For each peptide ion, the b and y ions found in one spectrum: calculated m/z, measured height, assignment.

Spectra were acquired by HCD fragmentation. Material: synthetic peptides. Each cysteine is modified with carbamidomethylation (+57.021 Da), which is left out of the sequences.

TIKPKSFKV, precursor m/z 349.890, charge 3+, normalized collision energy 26
- 118.086	1251 (y1)
- 197.128	246 (y3++)
- 215.139	1006 (b2)
- 240.644	367 (y4++)
- 246.181	1315 (y2)
- 284.694	231 (b5++)
- 328.211	116 (b6++)
- 353.218	2281 (y6++)
- 393.250	768 (y3)
- 417.266	10000 (y7++)
- 465.792	1779 (b8++)
- 473.808	2377 (y8++)
- 480.282	2203 (y4)
- 568.382	163 (b5)
- 608.377	843 (y5)
- 705.429	8438 (y6)
- 802.482	160 (b7)
- 833.524	231 (y7)

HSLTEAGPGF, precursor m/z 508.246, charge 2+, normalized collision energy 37
- 166.086	6162 (y1)
- 223.108	1375 (y2)
- 225.098	5703 (b2)
- 320.158	10000 (b6++)
- 320.160	10000 (y3)
- 338.182	1675 (b3)
- 348.669	151 (b7++)
- 377.182	1926 (y4)
- 397.196	144 (b8++)
- 439.230	1245 (b4)
- 448.219	310 (y5)
- 568.273	4236 (b5)
- 639.310	1362 (b6)
- 678.309	4727 (y7)
- 696.331	6362 (b7)
- 850.405	972 (b9)

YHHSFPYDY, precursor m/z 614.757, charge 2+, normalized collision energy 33
- 182.081	10000 (y1)
- 297.108	6436 (y2)
- 301.130	6250 (b2)
- 336.648	1069 (b5++)
- 385.174	3782 (b6++)
- 438.188	7896 (b3)
- 460.171	782 (y3)
- 466.706	220 (b7++)
- 524.220	1368 (b8++)
- 525.220	3691 (b4)
- 557.224	2651 (y4)
- 672.289	7739 (b5)
- 769.342	690 (b6)
- 932.405	1140 (b7)
- 1047.432	887 (b8)